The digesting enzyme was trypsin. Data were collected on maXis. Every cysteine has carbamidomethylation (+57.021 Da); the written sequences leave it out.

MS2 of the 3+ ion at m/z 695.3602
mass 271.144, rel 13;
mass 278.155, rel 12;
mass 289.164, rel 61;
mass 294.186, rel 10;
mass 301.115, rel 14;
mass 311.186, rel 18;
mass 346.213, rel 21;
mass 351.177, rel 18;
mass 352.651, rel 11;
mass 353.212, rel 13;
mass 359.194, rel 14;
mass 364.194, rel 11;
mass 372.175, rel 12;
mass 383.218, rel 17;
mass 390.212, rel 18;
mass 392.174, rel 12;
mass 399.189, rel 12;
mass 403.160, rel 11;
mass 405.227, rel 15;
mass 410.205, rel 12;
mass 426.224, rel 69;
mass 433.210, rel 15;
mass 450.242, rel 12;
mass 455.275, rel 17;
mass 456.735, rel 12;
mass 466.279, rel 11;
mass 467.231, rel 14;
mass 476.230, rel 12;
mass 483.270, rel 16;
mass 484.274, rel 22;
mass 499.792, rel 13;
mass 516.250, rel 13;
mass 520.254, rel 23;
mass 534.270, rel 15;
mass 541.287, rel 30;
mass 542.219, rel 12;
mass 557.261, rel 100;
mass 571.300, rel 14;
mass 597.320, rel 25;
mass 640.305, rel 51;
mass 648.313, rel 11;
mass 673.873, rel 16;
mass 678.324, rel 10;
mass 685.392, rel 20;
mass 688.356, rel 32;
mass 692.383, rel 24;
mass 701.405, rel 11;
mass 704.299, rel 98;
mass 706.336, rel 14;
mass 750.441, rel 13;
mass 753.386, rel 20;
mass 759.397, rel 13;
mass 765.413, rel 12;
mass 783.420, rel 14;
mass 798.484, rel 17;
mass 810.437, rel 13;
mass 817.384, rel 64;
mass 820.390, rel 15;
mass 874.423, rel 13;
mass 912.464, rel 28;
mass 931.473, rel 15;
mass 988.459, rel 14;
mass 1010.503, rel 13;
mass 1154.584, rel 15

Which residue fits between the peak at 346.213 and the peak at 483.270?
Difference 137.057, in line with histidine (H) (residue mass 137.059).

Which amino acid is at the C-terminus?
It is arginine (R).

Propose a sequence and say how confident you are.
{"FVVHNVSELELLM(ox)MHNR": "probable", "FVVHNVSELELLMM(ox)HNR": "outside chance"}

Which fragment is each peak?
  289.164 y2
  426.224 y3
  557.261 y4
  704.299 y5
  352.651 y5 2+
  817.384 y6
  346.213 b3
  483.270 b4
  597.320 b5
  783.420 b7
  912.464 b8
  456.735 b8 2+
  1154.584 b10
  640.305 y5-CH4SO
  753.386 y6-CH4SO
  765.413 b7-H2O
  455.275 a4
  351.177 int(VHN)

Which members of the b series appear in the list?
b3, b4, b5, b7, b8 and b10.

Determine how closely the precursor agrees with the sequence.
theoretical_mz=695.3520; error=+11.7 ppm.

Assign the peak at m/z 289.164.
The ion at m/z 289.164 is y2, corresponding to the last 2 residues (NR), charge 1+.

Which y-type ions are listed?
y2, y3, y4, y5 and y6.